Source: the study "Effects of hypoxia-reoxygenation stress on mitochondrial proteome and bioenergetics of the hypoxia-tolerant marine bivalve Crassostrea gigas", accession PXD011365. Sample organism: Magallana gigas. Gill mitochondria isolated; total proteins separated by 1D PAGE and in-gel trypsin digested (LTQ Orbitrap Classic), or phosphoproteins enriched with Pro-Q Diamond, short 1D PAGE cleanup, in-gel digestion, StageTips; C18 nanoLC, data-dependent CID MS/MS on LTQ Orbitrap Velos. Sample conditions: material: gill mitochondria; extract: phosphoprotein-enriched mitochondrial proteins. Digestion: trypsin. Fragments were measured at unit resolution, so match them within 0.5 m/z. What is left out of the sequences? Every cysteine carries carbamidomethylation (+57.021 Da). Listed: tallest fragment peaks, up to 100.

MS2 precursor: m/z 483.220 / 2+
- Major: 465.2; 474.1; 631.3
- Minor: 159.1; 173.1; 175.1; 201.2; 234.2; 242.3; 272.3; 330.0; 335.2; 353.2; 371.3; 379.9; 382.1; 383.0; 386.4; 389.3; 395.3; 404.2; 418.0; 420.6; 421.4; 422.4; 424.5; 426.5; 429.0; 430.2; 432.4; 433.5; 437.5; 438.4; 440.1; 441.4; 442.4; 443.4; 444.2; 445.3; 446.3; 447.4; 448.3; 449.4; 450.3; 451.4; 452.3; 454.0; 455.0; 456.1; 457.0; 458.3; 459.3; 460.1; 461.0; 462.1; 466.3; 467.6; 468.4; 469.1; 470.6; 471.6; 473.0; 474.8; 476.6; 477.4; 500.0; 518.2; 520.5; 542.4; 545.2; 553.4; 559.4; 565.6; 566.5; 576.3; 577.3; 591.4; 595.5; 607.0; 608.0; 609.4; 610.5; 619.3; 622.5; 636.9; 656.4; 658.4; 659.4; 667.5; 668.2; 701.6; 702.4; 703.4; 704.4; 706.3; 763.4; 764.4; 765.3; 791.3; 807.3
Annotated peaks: 175.1 -> y1 +R | 335.2 -> y2 +C | 448.3 -> y3 +I | 577.3 -> y4 +E | 706.3 -> y5 +E | 807.3 -> y6 +T | 404.2 -> y6++ | 518.2 -> b5 | 631.3 -> b6 +I | 791.3 -> b7 +C | 559.4 -> y4-H2O | 395.3 -> y6-H2O++ | 474.1 -> precursor-H2O++ | 449.4 -> y3 M+1
ID: GTTEEICR
Conf.: 99%
Could also be: none
Chemical formula: C37H64N12O16S; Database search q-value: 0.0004